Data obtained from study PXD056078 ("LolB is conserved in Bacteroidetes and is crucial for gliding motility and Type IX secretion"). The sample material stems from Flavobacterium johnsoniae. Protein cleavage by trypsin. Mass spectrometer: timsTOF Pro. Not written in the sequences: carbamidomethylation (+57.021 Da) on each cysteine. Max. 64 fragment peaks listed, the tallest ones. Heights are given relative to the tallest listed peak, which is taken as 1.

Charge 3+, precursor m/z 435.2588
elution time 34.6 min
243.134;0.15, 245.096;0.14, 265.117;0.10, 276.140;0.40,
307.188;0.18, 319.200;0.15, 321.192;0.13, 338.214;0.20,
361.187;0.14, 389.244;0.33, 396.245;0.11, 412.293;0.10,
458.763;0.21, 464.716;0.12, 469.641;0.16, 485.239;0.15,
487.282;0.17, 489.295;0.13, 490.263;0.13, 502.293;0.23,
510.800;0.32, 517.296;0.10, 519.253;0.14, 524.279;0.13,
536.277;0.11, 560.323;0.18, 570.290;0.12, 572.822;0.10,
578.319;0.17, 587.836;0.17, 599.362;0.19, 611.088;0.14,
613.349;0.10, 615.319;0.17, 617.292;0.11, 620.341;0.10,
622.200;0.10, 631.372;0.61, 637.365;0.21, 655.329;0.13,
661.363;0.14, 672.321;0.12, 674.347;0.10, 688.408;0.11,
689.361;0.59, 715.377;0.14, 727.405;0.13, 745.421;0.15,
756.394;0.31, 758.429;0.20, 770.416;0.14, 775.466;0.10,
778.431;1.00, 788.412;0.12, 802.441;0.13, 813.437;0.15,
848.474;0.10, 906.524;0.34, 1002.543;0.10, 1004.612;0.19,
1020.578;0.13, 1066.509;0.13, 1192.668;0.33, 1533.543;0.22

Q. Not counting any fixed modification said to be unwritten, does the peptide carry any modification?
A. Modifications to report: none.

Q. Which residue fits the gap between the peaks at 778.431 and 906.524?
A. The residue mass of lysine (K) is 128.095, which matches the gap of 128.093.

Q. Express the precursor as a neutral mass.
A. 1302.755 Da, the result of (m/z minus 1.00728) times 3.

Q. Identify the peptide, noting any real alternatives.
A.
1) LGINKFEIIEK (prob. 99%)

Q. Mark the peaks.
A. y5-18^2+ at 307.188, y3 at 389.244, y8^2+ at 510.800, y5-18 at 613.349, y5 at 631.372, y6 at 778.431, b7 at 802.441, y7 at 906.524, y8-18 at 1002.543, y8 at 1020.578

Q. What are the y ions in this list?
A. y3, y5, y6, y7 and y8.

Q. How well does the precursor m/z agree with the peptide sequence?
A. m/z calculated: 435.2589. Resulting error: -0.1 ppm.

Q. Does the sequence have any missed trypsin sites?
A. The enzyme failed to cut after K5, giving a count of 1.